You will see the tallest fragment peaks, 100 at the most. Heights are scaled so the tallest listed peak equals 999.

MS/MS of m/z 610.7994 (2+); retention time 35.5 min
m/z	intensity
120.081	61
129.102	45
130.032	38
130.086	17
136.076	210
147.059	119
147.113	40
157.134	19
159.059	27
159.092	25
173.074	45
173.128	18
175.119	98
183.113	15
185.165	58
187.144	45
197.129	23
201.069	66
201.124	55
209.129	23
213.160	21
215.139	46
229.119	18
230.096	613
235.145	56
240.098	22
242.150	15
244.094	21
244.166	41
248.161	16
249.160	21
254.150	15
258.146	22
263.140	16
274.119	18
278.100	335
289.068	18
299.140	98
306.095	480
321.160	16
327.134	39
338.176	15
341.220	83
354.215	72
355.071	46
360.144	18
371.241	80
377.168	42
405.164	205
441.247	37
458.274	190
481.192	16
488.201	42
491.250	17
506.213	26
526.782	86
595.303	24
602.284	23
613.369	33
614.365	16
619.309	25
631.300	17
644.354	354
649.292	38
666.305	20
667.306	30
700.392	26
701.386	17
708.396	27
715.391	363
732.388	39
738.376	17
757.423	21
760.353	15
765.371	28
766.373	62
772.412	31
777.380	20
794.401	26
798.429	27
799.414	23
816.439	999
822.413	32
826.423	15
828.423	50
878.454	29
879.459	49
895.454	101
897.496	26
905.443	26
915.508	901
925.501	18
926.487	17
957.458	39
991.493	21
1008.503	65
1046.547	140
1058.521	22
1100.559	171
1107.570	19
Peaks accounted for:
| m/z | ion |
|---|---|
| 147.06 | a1+ |
| 159.09 | imm W |
| 173.13 | internal-VT-CO |
| 175.12 | y1+ |
| 183.11 | internal-VT-H2O |
| 197.13 | internal-PV |
| 201.12 | internal-VT |
| 274.12 | internal-WS |
| 278.10 | a2+ |
| 306.10 | b2+ |
| 354.22 | y3-NH3+ |
| 371.24 | y3+ |
| 377.17 | a3+ |
| 405.16 | b3+ |
| 441.25 | y4-NH3+ |
| 458.27 | y4+ |
| 488.20 | b4-H2O+ |
| 506.21 | b4+ |
| 602.28 | precursor-NH3++ |
| 644.35 | y5+ |
| 715.39 | y6+ |
| 798.43 | y7-H2O+ |
| 799.41 | y7-NH3+ |
| 816.44 | y7+ |
| 897.50 | y8-H2O+ |
| 915.51 | y8+ |
| 1046.55 | y9+ |
Candidates:
* C(pam)MVTAWSPVR (probable, 90%)
Modified residues: propionamide on C1 | Molecular formula: C53H85N15O14S2 | Theoretical neutral mass: 1219.5842 Da | Precursor error: +0.1 ppm | Bonds covered: 8 of 9 | Organism: Homo sapiens | Precursor neutral mass: 1219.584 Da

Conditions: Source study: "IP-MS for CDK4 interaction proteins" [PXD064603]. The sample was sourced from Homo sapiens. Flag immunoprecipitation-mass spectrometry was used to find proteins that interact with CDK4, seeking deubiquitinases that control CDK4 stability. HEK-293T cells were transfected with Flag-tagged CDK4 or an empty Flag vector and the anti-Flag pull-downs were compared. Sample conditions: strain: HEK-293T; material: cells; genotype: Flag empty vector; treatment: anti-Flag immunoprecipitation; time: 48 h after transfection; extract: Flag M2-agarose pull-down, SDS-PAGE. Enzyme: trypsin. Instrument: Orbitrap Fusion Lumos (fragmentation by HCD).